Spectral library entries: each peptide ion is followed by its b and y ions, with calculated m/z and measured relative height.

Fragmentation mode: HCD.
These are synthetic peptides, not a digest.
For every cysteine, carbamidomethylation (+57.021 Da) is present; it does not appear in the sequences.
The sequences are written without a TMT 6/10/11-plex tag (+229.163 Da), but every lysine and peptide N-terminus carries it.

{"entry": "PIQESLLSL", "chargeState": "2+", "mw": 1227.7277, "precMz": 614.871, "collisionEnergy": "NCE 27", "masses": [132.10, 219.13, 332.22, 445.30, 568.37, 697.41, 784.44, 897.52, 1010.61, 1097.64], "heights": [9, 66, 10, 1, 8, 10, 38, 100, 54, 4], "annotation": ["y1", "y2", "y3", "y4", "b3", "b4", "b5", "b6", "b7", "b8"]}

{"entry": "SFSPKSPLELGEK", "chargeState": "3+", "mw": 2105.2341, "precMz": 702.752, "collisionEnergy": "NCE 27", "masses": [317.20, 376.28, 464.27, 503.31, 505.32, 507.81, 546.83, 551.30, 562.34, 651.89, 675.42, 716.42, 772.96, 778.48, 801.47, 804.47, 821.99, 865.99, 895.53, 1005.61, 1014.60, 1092.65, 1101.64], "heights": [18, 30, 19, 26, 8, 9, 88, 29, 53, 48, 52, 100, 60, 50, 18, 33, 29, 43, 29, 5, 40, 7, 14], "annotation": ["b1", "y1", "b2", "b5^2", "y2", "y7^2", "b6^2", "b3", "y3", "b8^2", "y4", "b9^2", "b10^2", "y10^2", "b11^2", "y5", "y11^2", "b12^2", "y12^2", "b5", "y7", "b6", "y8"]}

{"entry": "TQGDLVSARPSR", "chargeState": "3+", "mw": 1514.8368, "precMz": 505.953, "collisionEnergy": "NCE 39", "masses": [175.12, 258.16, 293.67, 331.22, 337.19, 359.20, 386.72, 443.27, 459.28, 500.78, 516.30, 529.29, 579.33, 586.34, 593.32, 631.32, 671.37, 673.37, 744.41, 772.44, 843.48, 885.53, 930.51], "heights": [16, 1, 4, 7, 4, 22, 3, 100, 6, 1, 7, 4, 6, 2, 11, 86, 9, 6, 28, 1, 4, 1, 1], "annotation": ["y1", "y4^2", "y5^2", "b1", "y6^2", "y3", "y7^2", "y8^2", "b2", "y9^2", "b3", "y10^2", "b9^2", "y5", "y11^2", "b4", "b11^2", "y6", "b5", "y7", "b6", "y8", "b7"]}

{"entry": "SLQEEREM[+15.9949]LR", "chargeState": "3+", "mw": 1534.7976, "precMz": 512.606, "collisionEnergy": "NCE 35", "masses": [175.12, 317.20, 425.22, 430.29, 486.77, 551.29, 558.34, 624.81, 687.39], "heights": [80, 20, 100, 80, 20, 40, 60, 20, 80], "annotation": ["y1", "b1", "y6^2", "b2", "b6^2", "b7^2", "b3", "b8^2", "b4"]}

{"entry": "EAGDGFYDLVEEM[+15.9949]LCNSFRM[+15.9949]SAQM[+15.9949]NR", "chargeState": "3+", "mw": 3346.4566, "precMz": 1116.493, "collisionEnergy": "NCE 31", "masses": [359.21, 602.30, 1084.48, 1132.50], "heights": [25, 100, 75, 25], "annotation": ["b1", "b4", "b8", "y18^2"]}